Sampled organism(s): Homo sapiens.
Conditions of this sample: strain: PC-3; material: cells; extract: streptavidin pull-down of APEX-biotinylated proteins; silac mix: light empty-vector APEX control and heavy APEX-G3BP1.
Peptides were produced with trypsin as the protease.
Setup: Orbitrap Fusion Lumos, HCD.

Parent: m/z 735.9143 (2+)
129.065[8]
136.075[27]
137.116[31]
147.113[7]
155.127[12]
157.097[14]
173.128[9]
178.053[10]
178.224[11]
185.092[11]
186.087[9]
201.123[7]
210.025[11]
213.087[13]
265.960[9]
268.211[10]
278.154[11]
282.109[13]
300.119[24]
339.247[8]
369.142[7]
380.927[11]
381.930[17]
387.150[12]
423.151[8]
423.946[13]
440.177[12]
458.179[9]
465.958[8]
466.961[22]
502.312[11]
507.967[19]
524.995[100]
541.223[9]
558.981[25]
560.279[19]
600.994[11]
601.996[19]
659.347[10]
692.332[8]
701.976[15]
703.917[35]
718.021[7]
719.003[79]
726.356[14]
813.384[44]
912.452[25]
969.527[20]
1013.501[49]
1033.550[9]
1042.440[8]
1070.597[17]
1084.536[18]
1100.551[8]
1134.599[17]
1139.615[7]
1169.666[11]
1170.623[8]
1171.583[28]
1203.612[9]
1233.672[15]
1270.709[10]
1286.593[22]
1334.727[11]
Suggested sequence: K[Label:13C(6)15N(2)]TVTAM[Oxidation]DVVYALK[Label:13C(6)15N(2)]
Certainty: fairly confident
Alternative assignments: nothing close
Precursor error: +0.4 ppm
Cleavages seen: 8 of 12
Measured neutral mass: 1469.814 Da
Order not fixed by the main ion series: A5-V9
Peak assignments:
155.127: y1
268.211: y2
339.247: y3
502.312: y4
1033.550: y9
1134.599: y10
1233.672: y11
1334.727: y12
969.527: b9
1203.612: b11
137.116: y1-H2O
1070.597: y10-CH4SO
1169.666: y11-CH4SO
1270.709: y12-CH4SO
659.347: y12-NH3^2
1139.615: b11-CH4SO
703.917: precursor-CH4SO^2
136.075: immonium Y